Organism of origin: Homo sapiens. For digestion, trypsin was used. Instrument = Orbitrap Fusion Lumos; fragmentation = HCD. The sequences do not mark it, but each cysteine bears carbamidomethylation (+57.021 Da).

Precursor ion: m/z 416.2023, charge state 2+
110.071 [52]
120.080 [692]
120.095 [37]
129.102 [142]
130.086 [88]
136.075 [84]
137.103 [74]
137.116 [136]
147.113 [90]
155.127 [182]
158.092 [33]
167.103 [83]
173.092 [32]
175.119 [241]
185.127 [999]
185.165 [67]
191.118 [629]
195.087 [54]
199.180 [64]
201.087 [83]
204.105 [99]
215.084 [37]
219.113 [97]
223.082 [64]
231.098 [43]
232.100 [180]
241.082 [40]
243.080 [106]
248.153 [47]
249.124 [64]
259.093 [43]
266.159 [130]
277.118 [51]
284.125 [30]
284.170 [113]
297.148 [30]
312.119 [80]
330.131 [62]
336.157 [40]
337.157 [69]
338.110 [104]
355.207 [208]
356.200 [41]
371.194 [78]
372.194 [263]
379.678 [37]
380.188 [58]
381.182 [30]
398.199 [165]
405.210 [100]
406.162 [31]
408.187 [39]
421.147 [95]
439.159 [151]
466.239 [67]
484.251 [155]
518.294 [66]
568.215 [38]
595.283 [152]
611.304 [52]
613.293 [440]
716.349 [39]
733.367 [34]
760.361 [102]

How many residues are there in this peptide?
Peptide length = 7 residues.

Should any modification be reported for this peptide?
Affirmative: a heavy SILAC label on K7.

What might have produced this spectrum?
AFEEAEK[+8.0142] (confidence 0.99)

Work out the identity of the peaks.
120.080: imm(F) | 137.116: y1-H2O | 155.127: y1 | 191.118: a2 | 219.113: b2 | 266.159: y2-H2O | 284.170: y2 | 312.119: int. EEA-H2O | 330.131: int. EEA | 355.207: y3 | 406.162: int. FEE | 466.239: y4-H2O | 484.251: y4 | 595.283: y5-H2O | 613.293: y5 | 760.361: y6

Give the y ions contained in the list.
y1, y2, y3, y4, y5 and y6.